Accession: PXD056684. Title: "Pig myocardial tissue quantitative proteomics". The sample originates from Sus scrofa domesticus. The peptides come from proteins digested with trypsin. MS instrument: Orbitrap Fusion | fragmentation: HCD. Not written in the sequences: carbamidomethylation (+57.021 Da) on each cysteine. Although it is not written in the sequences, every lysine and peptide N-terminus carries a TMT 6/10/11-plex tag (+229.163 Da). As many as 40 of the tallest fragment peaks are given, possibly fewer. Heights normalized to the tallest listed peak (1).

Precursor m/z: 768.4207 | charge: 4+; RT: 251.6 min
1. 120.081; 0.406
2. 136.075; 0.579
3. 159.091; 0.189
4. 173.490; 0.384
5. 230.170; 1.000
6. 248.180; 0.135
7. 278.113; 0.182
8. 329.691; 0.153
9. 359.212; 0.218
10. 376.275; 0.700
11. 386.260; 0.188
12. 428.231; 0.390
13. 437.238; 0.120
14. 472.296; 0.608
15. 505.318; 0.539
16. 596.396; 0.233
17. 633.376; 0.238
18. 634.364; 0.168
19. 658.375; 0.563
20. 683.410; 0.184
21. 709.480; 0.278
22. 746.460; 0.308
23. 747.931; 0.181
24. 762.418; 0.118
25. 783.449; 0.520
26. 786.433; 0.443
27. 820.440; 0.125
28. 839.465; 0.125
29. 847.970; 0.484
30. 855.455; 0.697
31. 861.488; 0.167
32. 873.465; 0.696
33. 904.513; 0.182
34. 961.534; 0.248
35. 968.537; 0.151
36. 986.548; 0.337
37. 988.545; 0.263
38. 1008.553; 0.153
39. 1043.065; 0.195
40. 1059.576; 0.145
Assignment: ELWQSIYNLEAEKFDLQEK (prob. 99%)
Theoretical neutral mass: 3069.6631 Da; Mass error: -3.1 ppm; Share of listed intensity explained: 83%; Cleavages seen: 18 of 18; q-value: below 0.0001; Protein match: Troponin T, cardiac muscle (Tnnt2, H8WGD3); Taxon: Sus scrofa; Observed mass: 3069.654 Da
Peaks accounted for:
376.275 y1+
505.318 y2+
633.376 y3+
746.460 y4+
861.488 y5+
1008.553 y6+
683.410 y7++
747.931 y8++
783.449 y9++
847.970 y10++
904.513 y11++
961.534 y12++
1043.065 y13++
762.418 y15+++
359.212 b1+
472.296 b2+
658.375 b3+
786.433 b4+
873.465 b5+
986.548 b6+
839.465 y10-NH3++
855.455 b5-H2O+
968.537 b6-H2O+
278.113 YN internal
428.231 LWQ internal
120.081 imm(F)
136.075 imm(Y)
159.091 imm(W)
230.170 tag ion